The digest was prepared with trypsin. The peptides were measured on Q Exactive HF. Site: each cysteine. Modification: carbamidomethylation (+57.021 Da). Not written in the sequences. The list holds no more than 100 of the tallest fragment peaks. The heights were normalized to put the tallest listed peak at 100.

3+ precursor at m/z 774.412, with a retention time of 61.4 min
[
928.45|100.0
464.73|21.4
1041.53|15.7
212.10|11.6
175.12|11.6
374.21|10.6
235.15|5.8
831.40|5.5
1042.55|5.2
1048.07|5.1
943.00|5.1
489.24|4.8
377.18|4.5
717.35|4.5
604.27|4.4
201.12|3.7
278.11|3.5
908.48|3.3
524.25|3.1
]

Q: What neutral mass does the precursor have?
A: 2320.214 Da, which is the difference m/z − 1.00728 multiplied by 3.

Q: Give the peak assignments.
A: 175.12 = y1 | 374.21 = y3 | 489.24 = y4 | 604.27 = y5 | 717.35 = y6 | 831.40 = y7 | 928.45 = y8 | 464.73 = y8++ | 1041.53 = y9 | 377.18 = b3 | 524.25 = b4 | 908.48 = b8 | 235.15 = a2 | 212.10 = int(PN) | 278.11 = int(YN)

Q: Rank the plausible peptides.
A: VYNFLGLTTGTIIPNLDDAQR (confident)